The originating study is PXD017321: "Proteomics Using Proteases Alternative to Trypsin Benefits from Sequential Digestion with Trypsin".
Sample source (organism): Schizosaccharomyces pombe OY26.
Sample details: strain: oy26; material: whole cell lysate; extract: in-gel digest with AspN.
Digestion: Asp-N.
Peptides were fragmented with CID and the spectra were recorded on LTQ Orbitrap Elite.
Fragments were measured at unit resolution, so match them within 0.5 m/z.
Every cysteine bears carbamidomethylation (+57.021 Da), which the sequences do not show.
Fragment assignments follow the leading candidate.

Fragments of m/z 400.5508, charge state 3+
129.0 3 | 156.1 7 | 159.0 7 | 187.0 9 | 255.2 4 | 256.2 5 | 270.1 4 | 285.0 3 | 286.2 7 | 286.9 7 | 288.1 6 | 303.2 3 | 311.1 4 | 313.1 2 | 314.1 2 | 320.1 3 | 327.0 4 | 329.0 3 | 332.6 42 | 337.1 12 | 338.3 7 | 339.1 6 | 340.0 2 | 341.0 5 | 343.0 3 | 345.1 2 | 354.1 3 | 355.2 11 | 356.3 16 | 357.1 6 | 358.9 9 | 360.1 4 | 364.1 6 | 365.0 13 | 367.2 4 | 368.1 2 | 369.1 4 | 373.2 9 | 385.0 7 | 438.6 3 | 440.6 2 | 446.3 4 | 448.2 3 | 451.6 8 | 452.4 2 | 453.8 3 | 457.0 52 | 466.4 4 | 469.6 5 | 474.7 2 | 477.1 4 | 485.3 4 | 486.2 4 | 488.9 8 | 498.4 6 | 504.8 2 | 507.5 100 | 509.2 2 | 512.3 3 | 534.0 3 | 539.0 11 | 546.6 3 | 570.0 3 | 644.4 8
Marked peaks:
- 156.1: y1 +H
- 457.0: y8²⁺
- 507.5: y9²⁺ +T
- 187.0: b2 +DA
- 332.6: y9-H2O³⁺
- 373.2: a4
Likeliest peptide: DATISSRLSLH
Probability correct: 99%
Competing matches: nothing close
Modifications: none
Monoisotopic mass: 1198.6306 Da
Backbone bonds with an ion: 3 of 10
From protein: AMP deaminase (ada1, P50998)
Position in protein: 787-797
Taxon: Schizosaccharomyces pombe